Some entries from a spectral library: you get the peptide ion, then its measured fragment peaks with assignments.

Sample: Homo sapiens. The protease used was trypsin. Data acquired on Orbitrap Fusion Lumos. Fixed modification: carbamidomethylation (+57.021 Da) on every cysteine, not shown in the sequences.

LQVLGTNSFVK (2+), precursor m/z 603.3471
110.071:0.072
120.080:0.162 F immonium
129.102:0.208 y1-H2O
130.086:0.067 y1-NH3
131.117:0.261
136.076:0.062
143.117:0.079
147.112:0.139 y1
161.128:0.075
169.097:0.061
169.133:0.050
175.119:0.084
183.113:0.051
185.165:0.099 internal VL-CO
186.124:0.061
187.144:0.896
199.180:0.054
200.139:0.061 internal QV-CO
201.124:0.159
207.113:0.109
208.097:0.055
213.160:0.051 internal VL
214.154:0.051 a2
215.139:0.172
225.123:0.239 b2-NH3
228.134:0.064 internal QV
229.119:0.077
242.150:0.980 b2
263.138:0.061
341.218:0.298 b3
377.144:0.103
391.201:0.052
479.760:0.071
480.286:0.062 y4
530.314:0.052
534.336:0.059
537.804:0.067 y10-H2O^2
585.300:0.058
594.330:0.053 y5
647.418:0.113
671.383:0.098
676.356:0.060
695.373:0.061 y6
701.433:0.062
752.393:0.500 y7
762.440:0.081
776.419:0.079
786.389:0.054
789.429:0.134
791.447:0.120
812.491:0.075
813.469:0.057
848.454:0.065 y8-NH3
865.477:0.607 y8
876.487:0.113
877.478:0.054
927.513:0.350
946.520:0.065
947.525:0.074 y9-NH3
964.543:1.000 y9
974.492:0.057
991.514:0.460
1075.572:0.086 y10-NH3
1077.621:0.065
Match probability: 99%

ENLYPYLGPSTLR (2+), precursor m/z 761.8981
129.101:0.034
136.075:0.097 Y immonium
162.392:0.019
175.118:0.057 y1
178.217:0.098
182.080:0.023
201.123:0.026
218.200:0.020
221.720:0.018
223.090:0.021
226.081:0.084 b2-H2O
227.103:0.029
229.117:0.043
233.127:0.023 internal YP-CO
244.092:0.306 b2
245.126:0.020
249.159:0.028
253.092:0.195
261.122:0.035 internal YP
294.141:0.028
298.137:0.034
311.170:0.083
329.183:0.025 a3
339.167:0.118 b3-H2O
357.176:0.260 b3
366.123:0.032
384.137:0.047
429.232:0.063
498.178:0.037
573.324:0.031
612.383:0.101
624.289:0.027
630.356:0.180 y6
725.470:0.030
743.438:0.058 y7
753.403:0.060
753.898:0.062
812.494:0.071
906.513:0.036
925.579:0.078
1003.314:0.049
1003.554:1.000 y9
1026.640:0.061
1053.595:0.053
1110.624:0.067
1140.669:0.099
1166.617:0.124 y10
1181.648:0.059
1194.520:0.030
1271.707:0.148
1279.708:0.031 y11
1386.736:0.107
Match probability: 99%

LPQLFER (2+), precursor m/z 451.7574
110.071:0.210
110.078:0.046
119.049:0.052
120.080:0.350 F immonium
129.102:0.140
130.065:0.047
131.118:0.117
136.064:0.059
136.075:1.000
147.044:0.088
149.110:0.062
149.121:0.079
149.152:0.188
149.159:0.175
157.133:0.044
159.091:0.071
170.059:0.073
175.118:0.388 y1
183.148:0.079 a2
187.109:0.089
198.124:0.066
200.109:0.077
201.123:0.100
207.112:0.054
211.144:0.054 b2
219.149:0.053
223.107:0.045
226.118:0.223
233.128:0.046
235.110:0.045
246.127:0.067
249.161:0.057
251.151:0.064
262.150:0.152
270.108:0.289
272.127:0.076
274.123:0.104
281.034:0.074
283.142:0.047
304.164:0.050 y2
321.157:0.044
322.188:0.051
338.184:0.075
341.182:0.153
369.179:0.075
381.193:0.056
386.702:0.087 y6-NH3^2
395.216:0.351 y6^2
397.534:0.052
397.869:0.048
399.209:0.449
488.246:0.067
512.293:0.327
515.330:0.083
516.245:0.065
564.314:0.324 y4
628.414:0.337
675.354:0.439
679.311:0.056
689.342:0.063
692.372:0.312 y5
788.448:0.164
789.433:0.242 y6
822.425:0.287
Match probability: 95%

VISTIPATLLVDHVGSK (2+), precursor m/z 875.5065
158.499:0.035
163.541:0.035
185.165:0.193 a2
213.160:0.189 b2
270.146:0.071 internal PAT
284.160:0.061
365.220:0.160
383.230:0.296 b4-H2O
401.240:0.103 b4
486.326:0.054
496.314:0.093 b5-H2O
527.295:0.137 y5
619.357:0.057
621.793:0.050
642.326:0.126 y6
658.551:0.046
710.395:0.050
847.466:0.096
854.476:0.080 y8
946.527:0.121
947.545:0.056
1053.312:0.056
1067.587:0.049
1068.617:0.067 y10
1090.595:0.069
1112.494:0.050
1139.638:0.052 y11
1218.675:0.096 y12-H2O
1236.696:1.000 y12
Match probability: 99%